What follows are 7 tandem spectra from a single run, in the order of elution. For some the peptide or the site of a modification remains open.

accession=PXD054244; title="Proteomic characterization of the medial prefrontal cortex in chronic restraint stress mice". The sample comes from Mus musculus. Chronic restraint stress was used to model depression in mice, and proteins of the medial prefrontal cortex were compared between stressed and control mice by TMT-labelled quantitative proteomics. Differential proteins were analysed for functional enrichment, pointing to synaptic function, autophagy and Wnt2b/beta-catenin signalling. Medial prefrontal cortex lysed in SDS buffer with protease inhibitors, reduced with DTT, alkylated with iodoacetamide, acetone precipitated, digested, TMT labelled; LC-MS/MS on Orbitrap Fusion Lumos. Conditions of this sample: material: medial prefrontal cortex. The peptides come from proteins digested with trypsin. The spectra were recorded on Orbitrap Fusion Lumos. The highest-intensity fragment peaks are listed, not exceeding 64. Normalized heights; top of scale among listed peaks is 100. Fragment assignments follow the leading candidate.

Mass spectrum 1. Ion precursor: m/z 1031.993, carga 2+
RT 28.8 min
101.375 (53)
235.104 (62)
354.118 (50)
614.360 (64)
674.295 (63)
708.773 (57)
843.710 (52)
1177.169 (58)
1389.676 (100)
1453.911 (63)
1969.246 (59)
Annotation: y6 = 614.360, y14 = 1389.676, b6 = 674.295
Match: [Acetyl]-MESGARPIGSSC[Carbamidomethyl]SSPAALSR
Assignment confidence: low, 60%
Other contenders: none close

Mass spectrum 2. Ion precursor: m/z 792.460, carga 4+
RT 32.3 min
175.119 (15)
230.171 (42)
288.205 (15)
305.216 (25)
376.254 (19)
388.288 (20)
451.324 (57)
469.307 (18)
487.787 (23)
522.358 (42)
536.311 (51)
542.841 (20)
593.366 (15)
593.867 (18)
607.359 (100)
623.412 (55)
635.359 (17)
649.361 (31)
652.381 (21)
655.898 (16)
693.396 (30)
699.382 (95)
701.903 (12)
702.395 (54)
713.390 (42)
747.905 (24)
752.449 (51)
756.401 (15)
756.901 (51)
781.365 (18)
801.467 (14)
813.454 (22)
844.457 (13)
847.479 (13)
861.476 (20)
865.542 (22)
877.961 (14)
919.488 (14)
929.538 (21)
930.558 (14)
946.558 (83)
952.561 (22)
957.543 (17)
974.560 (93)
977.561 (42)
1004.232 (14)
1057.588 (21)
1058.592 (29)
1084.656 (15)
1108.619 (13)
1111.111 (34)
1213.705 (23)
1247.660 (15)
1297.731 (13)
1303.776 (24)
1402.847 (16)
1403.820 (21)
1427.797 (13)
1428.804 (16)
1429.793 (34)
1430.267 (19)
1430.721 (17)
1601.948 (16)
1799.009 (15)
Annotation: y1 = 175.119, y2 = 288.205, y6 = 699.382, y9 = 1303.776, y9²⁺ = 652.381, y10 = 1402.847, y13 = 1601.948, y13²⁺ = 801.467, y17²⁺ = 977.561, b1 = 376.254, b3²⁺ = 469.307, b4 = 1084.656, b4²⁺ = 542.841, b5 = 1213.705, b5²⁺ = 607.359, b6²⁺ = 655.898, b11²⁺ = 847.479, y10-NH3²⁺ = 693.396, b14-NH3²⁺ = 974.560, intact tag = 305.216
Match: [TMTpro]-AK[TMTpro]EFEPPSAGAAVTAK[TMTpro]PGQEIR
Assignment confidence: high, 99%
Other contenders: none close
PTMs: a TMTpro tag on the N-terminus, a TMTpro tag on K2 and a TMTpro tag on K16
Elemental formula: C123[13C]21H235N31[15N]6O41
Residues the ladder does not order: K2-E3, P7-A9, G10-A11, T14-K16, P17-E20
Further peaks fit a co-eluting peptide: [TMTpro]-DREVGIPPEQSLETAK[TMTpro], 3+, precursor 793.12. Ions: y1 = 451.324, y2 = 522.358, y3 = 623.412, y4 = 752.449, b5 = 861.476, y5 = 865.542

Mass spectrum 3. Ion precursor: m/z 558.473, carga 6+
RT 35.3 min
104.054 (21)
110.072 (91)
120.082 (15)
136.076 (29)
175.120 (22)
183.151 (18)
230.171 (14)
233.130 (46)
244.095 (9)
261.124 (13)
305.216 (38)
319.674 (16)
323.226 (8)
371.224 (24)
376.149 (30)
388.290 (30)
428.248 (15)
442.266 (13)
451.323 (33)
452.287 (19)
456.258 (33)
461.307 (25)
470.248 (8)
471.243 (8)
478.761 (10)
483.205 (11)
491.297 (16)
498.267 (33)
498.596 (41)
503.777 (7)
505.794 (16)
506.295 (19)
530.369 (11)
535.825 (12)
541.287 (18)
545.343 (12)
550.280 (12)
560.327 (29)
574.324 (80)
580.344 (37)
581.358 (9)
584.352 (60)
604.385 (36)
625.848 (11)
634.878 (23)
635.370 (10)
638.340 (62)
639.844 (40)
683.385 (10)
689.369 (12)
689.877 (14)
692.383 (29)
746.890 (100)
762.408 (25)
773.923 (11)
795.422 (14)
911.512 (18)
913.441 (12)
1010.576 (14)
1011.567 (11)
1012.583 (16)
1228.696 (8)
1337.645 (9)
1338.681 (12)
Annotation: y1 = 175.120, y4 = 470.248, y5 = 541.287, y6 = 638.340, y6²⁺ = 319.674, y7²⁺ = 535.825, y8²⁺ = 584.352, y9²⁺ = 634.878, y10²⁺ = 692.383, y11²⁺ = 773.923, b1 = 452.287, b2 = 580.344, b5 = 911.512, b5²⁺ = 456.258, b6 = 1010.576, b6²⁺ = 505.794, b7²⁺ = 574.324, b8²⁺ = 639.844, b9²⁺ = 689.369, b10²⁺ = 746.890, b10³⁺ = 498.267, b11²⁺ = 795.422, y10-H2O²⁺ = 683.385, int PY-CO = 233.130, int PY = 261.124, int PYD = 376.149, int HMVD = 483.205, int PK[TMTpro] = 530.369, immonium M = 104.054, immonium H = 110.072, immonium F = 120.082, immonium Y = 136.076, intact tag = 305.216, b6²⁺+i = 506.295
Match: [TMTpro]-FQPPHVHMVDPIPYDTPK[TMTpro]PAGHTR
Assignment confidence: high, 99%
Other contenders: none close
PTMs: a TMTpro tag on the N-terminus and a TMTpro tag on K18
Elemental formula: C141[13C]14H235N37[15N]4O39S
Residues the ladder does not order: P3-H5, I12-P13, G21-T23

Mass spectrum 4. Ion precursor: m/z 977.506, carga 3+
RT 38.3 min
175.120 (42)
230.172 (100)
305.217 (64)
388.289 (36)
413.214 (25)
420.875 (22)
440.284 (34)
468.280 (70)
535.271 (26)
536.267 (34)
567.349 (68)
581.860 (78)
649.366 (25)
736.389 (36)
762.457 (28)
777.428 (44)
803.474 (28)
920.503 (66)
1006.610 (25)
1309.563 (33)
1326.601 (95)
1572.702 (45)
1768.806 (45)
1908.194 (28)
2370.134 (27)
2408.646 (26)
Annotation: y1 = 175.120, y6 = 777.428, y10 = 1326.601, y14 = 1768.806, b1 = 468.280, b2 = 567.349, b4²⁺ = 581.860, y10-NH3 = 1309.563, a1 = 440.284, intact tag = 305.217
Match: [TMTpro]-YVYK[TMTpro]PVMDQTC[Carbamidomethyl]C[Carbamidomethyl]PQYTIR
Assignment confidence: fairly high, 90%
Other contenders: none close
PTMs: a TMTpro tag on the N-terminus, a TMTpro tag on K4, carbamidomethylation on C11 and carbamidomethylation on C12
Elemental formula: C118[13C]14H206N28[15N]4O36S3
Residues the ladder does not order: Y3-K4, P5-D8, Q9-C12, P13-I17

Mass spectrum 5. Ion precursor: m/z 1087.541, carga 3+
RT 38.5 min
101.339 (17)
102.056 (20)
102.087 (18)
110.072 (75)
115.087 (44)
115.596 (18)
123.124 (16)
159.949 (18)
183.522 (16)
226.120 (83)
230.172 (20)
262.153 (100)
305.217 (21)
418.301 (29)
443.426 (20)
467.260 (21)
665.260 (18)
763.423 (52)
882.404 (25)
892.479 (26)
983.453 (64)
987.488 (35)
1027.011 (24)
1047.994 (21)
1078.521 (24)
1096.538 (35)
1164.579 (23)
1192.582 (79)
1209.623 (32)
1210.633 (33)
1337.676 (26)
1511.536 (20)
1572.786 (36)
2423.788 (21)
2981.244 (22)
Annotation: y2 = 262.153, y8 = 882.404, y9 = 983.453, y10 = 1096.538, y11 = 1209.623, y12 = 1337.676, b1 = 418.301, b4 = 763.423, b7 = 1078.521, b8 = 1192.582, y6-NH3 = 665.260, a8 = 1164.579, int PQ = 226.120, immonium E = 102.056, immonium H = 110.072, intact tag = 305.217, y11+i = 1210.633
Match: [TMTpro]-LTEDEEGNPQLQQHQLITVTMSSDSR
Assignment confidence: fairly high, 90%
Other contenders: none close
PTMs: a TMTpro tag on the N-terminus
Elemental formula: C129[13C]7H223N37[15N]2O51S
Residues the ladder does not order: T2-D4, E5-G7, P9-H14, V19-D24, S25-R26

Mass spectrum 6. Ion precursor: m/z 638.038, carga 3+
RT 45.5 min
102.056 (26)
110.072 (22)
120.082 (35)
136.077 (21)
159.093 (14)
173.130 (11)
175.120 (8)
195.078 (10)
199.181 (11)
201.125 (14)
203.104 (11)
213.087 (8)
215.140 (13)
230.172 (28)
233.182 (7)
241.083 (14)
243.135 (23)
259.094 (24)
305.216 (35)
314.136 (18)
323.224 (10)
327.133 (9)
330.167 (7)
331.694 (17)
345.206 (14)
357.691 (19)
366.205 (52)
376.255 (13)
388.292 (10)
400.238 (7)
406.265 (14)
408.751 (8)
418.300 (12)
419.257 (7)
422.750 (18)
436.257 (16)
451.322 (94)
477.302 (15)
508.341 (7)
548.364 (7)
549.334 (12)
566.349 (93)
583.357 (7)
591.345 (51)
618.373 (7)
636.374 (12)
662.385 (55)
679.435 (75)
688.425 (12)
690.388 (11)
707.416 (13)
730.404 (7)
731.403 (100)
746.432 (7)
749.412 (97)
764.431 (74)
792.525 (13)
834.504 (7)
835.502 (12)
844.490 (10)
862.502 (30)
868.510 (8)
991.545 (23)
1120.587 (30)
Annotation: y1 = 451.322, y2 = 566.349, y3 = 679.435, y4 = 792.525, b1 = 406.265, b2 = 477.302, b3 = 591.345, b4 = 662.385, b5 = 749.412, b6 = 862.502, b7 = 991.545, b8 = 1120.587, b5-H2O = 731.403, b6-H2O = 844.490, a6 = 834.504, int SL-CO = 173.130, int SL = 201.125, int LE-CO = 215.140, int EE-H2O = 241.083, int LE = 243.135, int EE = 259.094, int SLE = 330.167, immonium E = 102.056, intact tag = 305.216
Match: [TMTpro]-TANASLEEIIDK[TMTpro]
Assignment confidence: high, 99%
Other contenders: none close
PTMs: a TMTpro tag on the N-terminus and a TMTpro tag on K12
Elemental formula: C71[13C]14H144N16[15N]4O28
Residues the ladder does not order: none

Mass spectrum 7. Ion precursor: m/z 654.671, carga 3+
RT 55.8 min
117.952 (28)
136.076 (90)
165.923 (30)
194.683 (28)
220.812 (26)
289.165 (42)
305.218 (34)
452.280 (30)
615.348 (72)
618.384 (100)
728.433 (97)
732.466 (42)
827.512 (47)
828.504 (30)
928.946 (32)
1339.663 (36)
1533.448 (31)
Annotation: y2 = 289.165, b1 = 452.280, b2 = 615.348, b3 = 728.433, b4 = 827.512, immonium Y = 136.076, intact tag = 305.218
Match: [TMTpro]-FYLVVIEC[Carbamidomethyl]TEDNR
Assignment confidence: fairly high, 90%
Other contenders: none close
PTMs: a TMTpro tag on the N-terminus and carbamidomethylation on C8
Elemental formula: C81[13C]7H137N19[15N]2O27S
Residues the ladder does not order: V5-D11, N12-R13